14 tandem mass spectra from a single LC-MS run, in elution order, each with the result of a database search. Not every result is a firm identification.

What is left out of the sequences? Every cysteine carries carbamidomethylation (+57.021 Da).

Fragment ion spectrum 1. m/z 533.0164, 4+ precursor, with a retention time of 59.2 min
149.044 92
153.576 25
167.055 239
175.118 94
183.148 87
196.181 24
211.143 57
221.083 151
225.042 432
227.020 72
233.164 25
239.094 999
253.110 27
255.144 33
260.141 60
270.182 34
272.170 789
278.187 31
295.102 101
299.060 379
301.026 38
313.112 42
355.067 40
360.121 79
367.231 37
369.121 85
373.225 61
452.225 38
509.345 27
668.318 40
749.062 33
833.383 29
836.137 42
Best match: MKLPIFLDNHSTTPM(+15.99)DPR, fairly confident, 90%
Calculated mass: 2128.0445 Da
Bonds covered: 5 of 17
Fragment assignments: 175.118 [y1], 255.144 [y2-NH3], 260.141 [b2], 272.170 [y2], 360.121 [PM(+15.99)D internal], 373.225 [b3], 833.383 [y7]

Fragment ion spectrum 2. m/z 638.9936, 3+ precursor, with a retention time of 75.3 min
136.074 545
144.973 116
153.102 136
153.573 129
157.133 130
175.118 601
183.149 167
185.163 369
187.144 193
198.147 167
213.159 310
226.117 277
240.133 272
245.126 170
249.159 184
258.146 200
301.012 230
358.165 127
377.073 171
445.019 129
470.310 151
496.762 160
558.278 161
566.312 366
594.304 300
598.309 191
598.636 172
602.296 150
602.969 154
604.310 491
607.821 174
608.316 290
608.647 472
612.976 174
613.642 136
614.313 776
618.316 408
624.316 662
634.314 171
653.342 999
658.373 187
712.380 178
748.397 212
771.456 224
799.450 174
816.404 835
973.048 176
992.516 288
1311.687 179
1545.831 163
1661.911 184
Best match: none found

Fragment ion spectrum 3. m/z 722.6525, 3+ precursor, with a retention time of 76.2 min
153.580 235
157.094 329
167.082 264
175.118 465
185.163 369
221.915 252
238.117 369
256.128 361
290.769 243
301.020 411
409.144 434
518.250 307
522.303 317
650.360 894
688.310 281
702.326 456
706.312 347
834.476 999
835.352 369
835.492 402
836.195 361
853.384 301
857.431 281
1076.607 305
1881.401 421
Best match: no peptide assigned

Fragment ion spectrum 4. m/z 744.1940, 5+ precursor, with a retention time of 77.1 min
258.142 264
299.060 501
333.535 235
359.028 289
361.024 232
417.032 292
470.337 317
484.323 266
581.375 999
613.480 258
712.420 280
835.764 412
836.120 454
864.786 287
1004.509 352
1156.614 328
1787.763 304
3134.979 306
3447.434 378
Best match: unknown

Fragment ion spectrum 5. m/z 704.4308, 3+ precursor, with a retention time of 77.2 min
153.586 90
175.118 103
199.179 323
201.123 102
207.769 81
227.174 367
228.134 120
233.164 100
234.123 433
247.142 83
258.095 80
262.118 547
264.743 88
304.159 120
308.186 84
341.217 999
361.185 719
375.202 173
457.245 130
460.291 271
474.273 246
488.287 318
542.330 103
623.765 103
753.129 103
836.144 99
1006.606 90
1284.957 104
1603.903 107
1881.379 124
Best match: unknown

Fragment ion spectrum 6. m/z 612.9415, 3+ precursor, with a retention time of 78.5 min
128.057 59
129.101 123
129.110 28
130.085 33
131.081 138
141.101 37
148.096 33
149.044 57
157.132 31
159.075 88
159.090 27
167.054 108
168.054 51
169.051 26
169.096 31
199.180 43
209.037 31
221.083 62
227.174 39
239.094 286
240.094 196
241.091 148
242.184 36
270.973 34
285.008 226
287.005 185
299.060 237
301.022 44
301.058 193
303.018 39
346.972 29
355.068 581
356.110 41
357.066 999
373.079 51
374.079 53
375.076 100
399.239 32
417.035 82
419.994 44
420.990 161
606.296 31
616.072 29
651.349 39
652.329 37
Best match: not identified

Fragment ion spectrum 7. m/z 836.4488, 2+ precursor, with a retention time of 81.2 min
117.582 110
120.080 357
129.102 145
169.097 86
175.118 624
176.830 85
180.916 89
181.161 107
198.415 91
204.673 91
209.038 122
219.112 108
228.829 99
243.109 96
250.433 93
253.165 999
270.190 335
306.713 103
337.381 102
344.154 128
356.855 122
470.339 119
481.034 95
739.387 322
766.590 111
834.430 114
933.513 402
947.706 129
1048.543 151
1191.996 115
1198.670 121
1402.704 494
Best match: LRPAWDVAFAAIGER, fairly confident, 90%
Calculated mass: 1670.8893 Da
Bonds covered: 4 of 14
Fragment assignments: 120.080 [immonium F], 169.097 [PA internal], 175.118 [y1], 219.112 [AF internal], 253.165 [b2-NH3], 270.190 [b2], 344.154 [y3-NH3], 739.387 [b6], 933.513 [y9], 1048.543 [y10], 1402.704 [y13]

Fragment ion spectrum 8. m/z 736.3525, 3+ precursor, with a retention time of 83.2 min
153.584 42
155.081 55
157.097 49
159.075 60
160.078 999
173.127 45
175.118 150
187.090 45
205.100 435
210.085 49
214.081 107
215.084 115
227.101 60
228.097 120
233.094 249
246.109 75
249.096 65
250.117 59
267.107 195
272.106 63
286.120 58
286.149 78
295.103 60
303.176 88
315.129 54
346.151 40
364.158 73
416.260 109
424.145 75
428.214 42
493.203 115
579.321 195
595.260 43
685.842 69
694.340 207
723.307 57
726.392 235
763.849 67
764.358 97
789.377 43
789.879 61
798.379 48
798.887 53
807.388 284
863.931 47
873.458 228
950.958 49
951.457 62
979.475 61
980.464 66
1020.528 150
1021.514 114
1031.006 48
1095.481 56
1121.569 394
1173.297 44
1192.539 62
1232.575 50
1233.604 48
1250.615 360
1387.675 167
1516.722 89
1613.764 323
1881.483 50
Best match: no confident match

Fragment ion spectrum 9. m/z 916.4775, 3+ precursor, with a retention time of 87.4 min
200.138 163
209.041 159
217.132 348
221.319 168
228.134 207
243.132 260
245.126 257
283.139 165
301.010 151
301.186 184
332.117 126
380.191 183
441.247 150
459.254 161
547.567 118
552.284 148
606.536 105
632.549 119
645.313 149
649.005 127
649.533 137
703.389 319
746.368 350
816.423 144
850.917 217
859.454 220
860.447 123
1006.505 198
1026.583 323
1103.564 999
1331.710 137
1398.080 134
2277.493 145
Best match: unidentified

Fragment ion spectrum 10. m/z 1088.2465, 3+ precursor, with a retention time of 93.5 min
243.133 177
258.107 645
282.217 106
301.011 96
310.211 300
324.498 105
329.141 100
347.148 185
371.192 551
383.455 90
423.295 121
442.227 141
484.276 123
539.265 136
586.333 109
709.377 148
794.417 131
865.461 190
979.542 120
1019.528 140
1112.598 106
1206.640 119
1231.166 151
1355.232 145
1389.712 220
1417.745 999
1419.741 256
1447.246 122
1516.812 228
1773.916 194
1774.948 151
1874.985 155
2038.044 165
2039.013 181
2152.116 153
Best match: no peptide assigned

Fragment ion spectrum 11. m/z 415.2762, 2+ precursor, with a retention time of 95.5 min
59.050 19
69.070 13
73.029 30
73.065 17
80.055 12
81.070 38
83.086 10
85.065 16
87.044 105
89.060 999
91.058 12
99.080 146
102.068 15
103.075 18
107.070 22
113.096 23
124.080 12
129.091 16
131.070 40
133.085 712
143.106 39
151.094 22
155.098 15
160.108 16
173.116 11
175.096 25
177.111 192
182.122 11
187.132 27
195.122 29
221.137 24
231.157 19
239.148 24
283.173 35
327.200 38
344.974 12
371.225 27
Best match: VKVSLVGK, tentative, 40%
Fragment assignments: -

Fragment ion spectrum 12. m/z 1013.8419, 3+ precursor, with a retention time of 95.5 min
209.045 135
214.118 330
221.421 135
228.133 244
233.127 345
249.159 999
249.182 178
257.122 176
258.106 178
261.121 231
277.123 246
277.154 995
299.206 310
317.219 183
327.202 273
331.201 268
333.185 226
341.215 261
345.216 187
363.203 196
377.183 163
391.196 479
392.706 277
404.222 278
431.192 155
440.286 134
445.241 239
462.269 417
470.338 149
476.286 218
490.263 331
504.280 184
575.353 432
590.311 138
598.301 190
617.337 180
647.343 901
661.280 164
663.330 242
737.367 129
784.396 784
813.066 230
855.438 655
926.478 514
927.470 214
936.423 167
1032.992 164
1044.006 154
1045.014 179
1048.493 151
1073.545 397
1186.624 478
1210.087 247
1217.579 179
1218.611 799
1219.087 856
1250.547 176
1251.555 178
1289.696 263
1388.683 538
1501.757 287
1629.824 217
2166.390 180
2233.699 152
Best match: not identified

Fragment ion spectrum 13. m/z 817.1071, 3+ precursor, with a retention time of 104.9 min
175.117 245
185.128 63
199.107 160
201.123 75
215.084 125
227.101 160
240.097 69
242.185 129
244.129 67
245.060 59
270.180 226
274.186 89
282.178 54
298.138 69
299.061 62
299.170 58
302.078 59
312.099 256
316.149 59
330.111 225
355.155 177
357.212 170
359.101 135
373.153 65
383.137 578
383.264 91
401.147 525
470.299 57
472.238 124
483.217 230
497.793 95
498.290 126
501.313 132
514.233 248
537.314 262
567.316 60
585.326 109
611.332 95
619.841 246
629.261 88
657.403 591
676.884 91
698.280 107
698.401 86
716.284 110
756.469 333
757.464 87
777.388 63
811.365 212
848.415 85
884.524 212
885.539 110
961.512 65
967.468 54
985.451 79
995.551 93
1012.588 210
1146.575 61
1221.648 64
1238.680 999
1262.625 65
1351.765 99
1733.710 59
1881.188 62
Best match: no reliable match

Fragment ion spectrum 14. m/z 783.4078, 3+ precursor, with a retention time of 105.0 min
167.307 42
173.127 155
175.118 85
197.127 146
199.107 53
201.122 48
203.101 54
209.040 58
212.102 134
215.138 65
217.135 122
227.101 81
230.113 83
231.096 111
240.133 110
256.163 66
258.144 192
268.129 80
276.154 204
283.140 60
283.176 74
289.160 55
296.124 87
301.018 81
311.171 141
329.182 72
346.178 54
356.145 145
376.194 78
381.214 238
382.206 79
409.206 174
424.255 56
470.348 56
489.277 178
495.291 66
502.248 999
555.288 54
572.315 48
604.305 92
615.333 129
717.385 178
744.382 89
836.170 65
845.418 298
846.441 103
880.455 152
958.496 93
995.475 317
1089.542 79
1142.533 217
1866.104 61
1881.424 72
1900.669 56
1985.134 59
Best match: no reliable match

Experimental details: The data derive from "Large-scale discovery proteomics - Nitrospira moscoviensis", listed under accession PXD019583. Sampled organism(s): Nitrospira moscoviensis. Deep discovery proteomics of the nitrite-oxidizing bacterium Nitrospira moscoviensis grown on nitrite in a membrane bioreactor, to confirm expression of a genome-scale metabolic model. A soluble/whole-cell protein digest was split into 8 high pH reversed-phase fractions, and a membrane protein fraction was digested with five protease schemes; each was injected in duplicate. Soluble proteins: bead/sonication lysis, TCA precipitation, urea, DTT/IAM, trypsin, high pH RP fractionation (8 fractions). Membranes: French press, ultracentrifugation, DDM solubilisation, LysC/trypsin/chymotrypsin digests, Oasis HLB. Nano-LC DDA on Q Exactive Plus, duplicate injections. Experimental condition: run type: fraction series; strain: M-1; genome: NZ_CP011801.1; material: cells; medium: NOB mineral salts medium with nitrite; setting: membrane bioreactor, steady state; extract: soluble protein fraction, high pH reversed-phase fractionated; fraction: high pH fraction 7. Enzyme used for proteolysis: trypsin.